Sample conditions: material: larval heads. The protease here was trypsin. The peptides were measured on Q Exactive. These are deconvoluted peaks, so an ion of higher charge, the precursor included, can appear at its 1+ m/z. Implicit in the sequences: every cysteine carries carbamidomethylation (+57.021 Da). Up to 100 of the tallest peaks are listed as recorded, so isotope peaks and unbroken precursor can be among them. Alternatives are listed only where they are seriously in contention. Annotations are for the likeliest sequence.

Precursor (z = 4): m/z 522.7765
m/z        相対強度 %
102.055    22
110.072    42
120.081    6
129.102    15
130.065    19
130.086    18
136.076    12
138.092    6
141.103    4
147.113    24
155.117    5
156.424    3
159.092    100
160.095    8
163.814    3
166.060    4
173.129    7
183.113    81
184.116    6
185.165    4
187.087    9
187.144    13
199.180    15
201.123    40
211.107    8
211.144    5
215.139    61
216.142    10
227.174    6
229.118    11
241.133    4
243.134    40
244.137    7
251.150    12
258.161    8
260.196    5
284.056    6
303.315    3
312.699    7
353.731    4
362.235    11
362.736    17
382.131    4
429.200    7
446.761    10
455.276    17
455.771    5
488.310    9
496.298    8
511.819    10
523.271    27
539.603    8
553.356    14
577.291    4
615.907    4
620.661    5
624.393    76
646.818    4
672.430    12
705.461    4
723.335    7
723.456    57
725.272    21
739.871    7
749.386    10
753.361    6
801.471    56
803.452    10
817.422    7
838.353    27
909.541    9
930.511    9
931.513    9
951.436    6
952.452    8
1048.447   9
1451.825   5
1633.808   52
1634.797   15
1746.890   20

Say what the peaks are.
159.092 [imm. W], 624.393 [y5], 723.456 [y6], 1633.808 [y13], 110.072 [imm. H], 201.123 [a2], 147.113 [y1], 102.055 [a1], 1746.890 [y14], 130.086 [y1-17], 455.276 [y7^2], 129.102 [y1-18], 199.180 [int. LL-28], 553.356 [y4], 251.150 [int. LH], 229.118 [b2], 362.235 [y6^2], 446.761 [y7-17^2], 511.819 [y8^2], 1048.447 [b9-18], 909.541 [y7], 160.095 [imm. W 13C], 211.107 [b2-18], 312.699 [y5^2], 739.871 [y12-18^2], 951.436 [b8], 227.174 [int. LL], 620.661 [y15^3]

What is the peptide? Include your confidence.
EVLLHEDDDLWVALRHK
Est. probability: 99%
Runners-up: none

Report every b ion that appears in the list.
b2 and b8.

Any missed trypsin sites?
The number of missed sites is 1: after R15.

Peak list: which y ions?
y1, y4, y5, y6, y7, y8, y13, y14 and y15.